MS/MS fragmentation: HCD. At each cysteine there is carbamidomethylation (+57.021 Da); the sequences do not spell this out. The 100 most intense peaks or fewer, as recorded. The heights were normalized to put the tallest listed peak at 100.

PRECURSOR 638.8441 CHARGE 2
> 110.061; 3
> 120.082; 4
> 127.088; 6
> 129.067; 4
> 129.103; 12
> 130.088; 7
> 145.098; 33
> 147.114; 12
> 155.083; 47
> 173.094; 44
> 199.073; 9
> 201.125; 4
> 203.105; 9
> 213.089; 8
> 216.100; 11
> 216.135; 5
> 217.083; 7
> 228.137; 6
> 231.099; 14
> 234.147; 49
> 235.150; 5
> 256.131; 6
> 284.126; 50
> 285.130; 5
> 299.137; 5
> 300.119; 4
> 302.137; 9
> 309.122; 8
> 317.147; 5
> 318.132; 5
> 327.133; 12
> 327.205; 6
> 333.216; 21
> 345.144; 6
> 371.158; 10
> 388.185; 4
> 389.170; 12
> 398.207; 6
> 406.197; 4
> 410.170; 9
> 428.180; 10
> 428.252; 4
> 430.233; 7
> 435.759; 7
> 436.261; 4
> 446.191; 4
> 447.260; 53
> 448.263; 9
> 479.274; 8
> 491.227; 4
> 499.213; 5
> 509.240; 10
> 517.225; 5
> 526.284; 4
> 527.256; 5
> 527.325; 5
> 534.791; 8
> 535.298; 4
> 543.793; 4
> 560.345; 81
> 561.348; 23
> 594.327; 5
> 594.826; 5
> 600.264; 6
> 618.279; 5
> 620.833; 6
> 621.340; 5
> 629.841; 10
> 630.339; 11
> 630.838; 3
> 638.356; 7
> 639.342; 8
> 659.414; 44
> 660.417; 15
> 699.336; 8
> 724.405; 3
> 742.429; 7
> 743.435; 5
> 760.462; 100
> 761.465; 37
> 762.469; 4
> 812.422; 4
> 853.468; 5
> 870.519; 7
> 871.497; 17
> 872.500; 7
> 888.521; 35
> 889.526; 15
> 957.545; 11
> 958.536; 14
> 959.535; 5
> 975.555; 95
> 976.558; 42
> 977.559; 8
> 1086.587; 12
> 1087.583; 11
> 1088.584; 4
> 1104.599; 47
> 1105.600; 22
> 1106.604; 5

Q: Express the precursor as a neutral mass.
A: 1275.674 Da, which is the difference m/z − 1.00728 multiplied by 2.

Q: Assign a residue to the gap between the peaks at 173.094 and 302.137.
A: A difference of 129.043 is observed; it matches glutamate (E), residue mass 129.043.

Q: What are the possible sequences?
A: ATESQTVLNVSK
Est. probability: 0.99

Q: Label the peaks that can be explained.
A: y1 147.114 | y2 234.147 | y3 333.216 | y4 447.260 | y5 560.345 | y6 659.414 | y7 760.462 | y8 888.521 | y9 975.555 | y10 1104.599 | b2 173.094 | b3 302.137 | b4 389.170 | b5 517.225 | b6 618.279 | y1-18 129.103 | y1-17 130.088 | y2-18 216.135 | y4-17 430.233 | y8-18 870.519 | y8-17 871.497 | y8-18^2+ 435.759 | y9-18 957.545 | y9-17 958.536 | y9-18^2+ 479.274 | y10-18 1086.587 | y10-18^2+ 543.793 | y11-18^2+ 594.327 | b2-18 155.083 | b3-18 284.126 | b4-18 371.158 | b6-18 600.264 | b7-18 699.336 | b8-18 812.422 | a2 145.098 | p-18^2+ 629.841 | int ES-18 199.073 | int TV 201.125 | int TE-28 203.105 | int TE-18 213.089 | int SQ 216.100 | int ES 217.083 | int LN 228.137 | int TE 231.099 | int SQT-18 299.137 | int TES-18 300.119 | int SQT 317.147 | int TES 318.132 | int ESQ-18 327.133 | int VLN 327.205 | int ESQ 345.144 | int TVLN 428.252 | int TESQ 446.191 | y2 13C 235.150 | b3-18 13C 285.130 | y8-18^2+ 13C 436.261 | y4 13C 448.263 | y5 13C 561.348 | y11-18^2+ 13C 594.826 | p-18^2+ 13C 630.339 | p-18^2+ 13C2 630.838 | y6 13C 660.417 | y7 13C 761.465 | y7 13C2 762.469 | y8-17 13C 872.500 | y8 13C 889.526 | y9-17 13C 959.535 | y9 13C 976.558 | y9 13C2 977.559 | y10-18 13C 1087.583 | y10-18 13C2 1088.584 | y10 13C 1105.600 | y10 13C2 1106.604

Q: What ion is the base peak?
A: m/z: 760.462 | Ion: y7 | Description: the last 7 residues (TVLNVSK), charge 1+

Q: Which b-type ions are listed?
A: b2, b3, b4, b5 and b6.

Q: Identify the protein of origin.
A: GRAM domain-containing protein 2B (GRAMD2B, Q96HH9), residues 286 to 297.